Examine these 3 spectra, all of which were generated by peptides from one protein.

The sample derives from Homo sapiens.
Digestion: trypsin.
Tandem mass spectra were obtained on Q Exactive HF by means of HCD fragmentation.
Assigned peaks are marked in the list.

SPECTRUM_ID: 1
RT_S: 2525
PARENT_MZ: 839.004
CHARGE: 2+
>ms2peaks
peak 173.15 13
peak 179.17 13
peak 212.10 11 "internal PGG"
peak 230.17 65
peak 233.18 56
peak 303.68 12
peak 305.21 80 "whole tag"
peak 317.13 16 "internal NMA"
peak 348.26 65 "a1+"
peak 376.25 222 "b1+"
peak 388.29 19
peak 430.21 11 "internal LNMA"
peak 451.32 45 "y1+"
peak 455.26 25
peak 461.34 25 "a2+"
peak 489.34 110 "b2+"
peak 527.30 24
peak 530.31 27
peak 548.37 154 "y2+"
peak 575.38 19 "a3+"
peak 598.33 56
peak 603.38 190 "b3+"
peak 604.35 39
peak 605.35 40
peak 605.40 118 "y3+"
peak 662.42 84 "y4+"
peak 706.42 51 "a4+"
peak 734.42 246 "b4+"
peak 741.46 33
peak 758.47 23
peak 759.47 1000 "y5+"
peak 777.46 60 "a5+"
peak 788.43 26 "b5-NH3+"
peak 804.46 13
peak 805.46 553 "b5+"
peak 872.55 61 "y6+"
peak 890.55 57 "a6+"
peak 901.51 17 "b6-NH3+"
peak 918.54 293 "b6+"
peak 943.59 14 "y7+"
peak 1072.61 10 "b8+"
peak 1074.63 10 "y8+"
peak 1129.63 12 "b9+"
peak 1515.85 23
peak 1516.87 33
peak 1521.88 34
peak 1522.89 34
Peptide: (+304.21)-ALNMAIPGGPK(+304.21)
ID confidence: 99%
Close rivals: none

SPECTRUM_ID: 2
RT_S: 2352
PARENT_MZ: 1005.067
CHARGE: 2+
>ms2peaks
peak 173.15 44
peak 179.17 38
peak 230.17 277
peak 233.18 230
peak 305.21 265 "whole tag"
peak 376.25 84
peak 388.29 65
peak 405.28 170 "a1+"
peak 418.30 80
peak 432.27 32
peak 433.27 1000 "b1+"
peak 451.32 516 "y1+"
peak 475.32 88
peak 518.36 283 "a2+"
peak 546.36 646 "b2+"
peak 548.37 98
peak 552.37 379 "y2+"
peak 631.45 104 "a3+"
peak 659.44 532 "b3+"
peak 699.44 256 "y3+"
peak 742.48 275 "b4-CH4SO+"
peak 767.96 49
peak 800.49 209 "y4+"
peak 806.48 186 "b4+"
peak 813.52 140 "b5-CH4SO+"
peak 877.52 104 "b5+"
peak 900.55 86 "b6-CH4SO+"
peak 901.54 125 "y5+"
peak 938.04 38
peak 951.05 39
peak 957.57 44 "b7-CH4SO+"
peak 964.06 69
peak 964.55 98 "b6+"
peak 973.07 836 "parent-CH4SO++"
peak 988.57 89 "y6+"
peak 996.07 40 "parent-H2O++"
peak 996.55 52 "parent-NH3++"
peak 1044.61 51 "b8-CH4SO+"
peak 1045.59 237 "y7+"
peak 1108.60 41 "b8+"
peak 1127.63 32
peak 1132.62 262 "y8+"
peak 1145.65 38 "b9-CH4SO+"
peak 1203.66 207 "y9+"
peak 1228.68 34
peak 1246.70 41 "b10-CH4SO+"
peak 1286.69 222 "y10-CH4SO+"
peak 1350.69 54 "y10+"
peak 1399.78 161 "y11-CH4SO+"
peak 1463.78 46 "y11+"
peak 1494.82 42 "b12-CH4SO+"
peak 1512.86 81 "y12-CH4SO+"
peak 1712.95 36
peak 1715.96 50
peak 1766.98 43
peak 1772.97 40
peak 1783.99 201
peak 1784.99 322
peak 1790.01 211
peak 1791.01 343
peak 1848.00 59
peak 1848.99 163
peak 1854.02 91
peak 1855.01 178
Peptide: (+304.21)-QILM(+15.99)ASGSTTFTK(+304.21)
ID confidence: 99%
Close rivals: none

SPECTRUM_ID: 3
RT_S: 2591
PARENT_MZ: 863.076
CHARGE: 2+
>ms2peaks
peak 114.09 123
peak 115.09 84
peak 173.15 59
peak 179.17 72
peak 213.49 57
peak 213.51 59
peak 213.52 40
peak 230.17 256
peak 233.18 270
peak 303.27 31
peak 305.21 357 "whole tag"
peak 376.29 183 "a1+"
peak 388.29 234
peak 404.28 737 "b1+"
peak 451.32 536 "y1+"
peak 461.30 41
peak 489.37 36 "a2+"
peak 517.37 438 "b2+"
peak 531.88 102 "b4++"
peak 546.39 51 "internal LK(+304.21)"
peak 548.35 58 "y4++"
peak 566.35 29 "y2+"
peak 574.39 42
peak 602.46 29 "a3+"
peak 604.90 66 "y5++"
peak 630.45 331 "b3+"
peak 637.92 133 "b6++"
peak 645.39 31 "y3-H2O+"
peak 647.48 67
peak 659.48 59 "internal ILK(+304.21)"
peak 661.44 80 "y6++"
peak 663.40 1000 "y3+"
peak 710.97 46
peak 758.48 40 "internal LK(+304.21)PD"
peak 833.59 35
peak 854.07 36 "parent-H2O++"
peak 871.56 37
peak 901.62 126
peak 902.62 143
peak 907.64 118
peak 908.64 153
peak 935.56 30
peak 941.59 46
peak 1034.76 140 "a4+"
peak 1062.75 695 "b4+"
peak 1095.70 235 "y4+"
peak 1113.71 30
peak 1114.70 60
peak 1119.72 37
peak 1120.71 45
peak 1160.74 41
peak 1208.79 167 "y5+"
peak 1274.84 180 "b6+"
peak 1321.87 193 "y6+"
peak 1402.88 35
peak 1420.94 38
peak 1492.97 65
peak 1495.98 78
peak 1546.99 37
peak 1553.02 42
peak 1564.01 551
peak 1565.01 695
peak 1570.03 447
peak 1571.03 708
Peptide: (+304.21)-VILK(+304.21)PDK(+304.21)
ID confidence: 99%
Close rivals: none

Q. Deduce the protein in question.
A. Pre-mRNA-processing-splicing factor 8 (PRPF8, Q6P2Q9).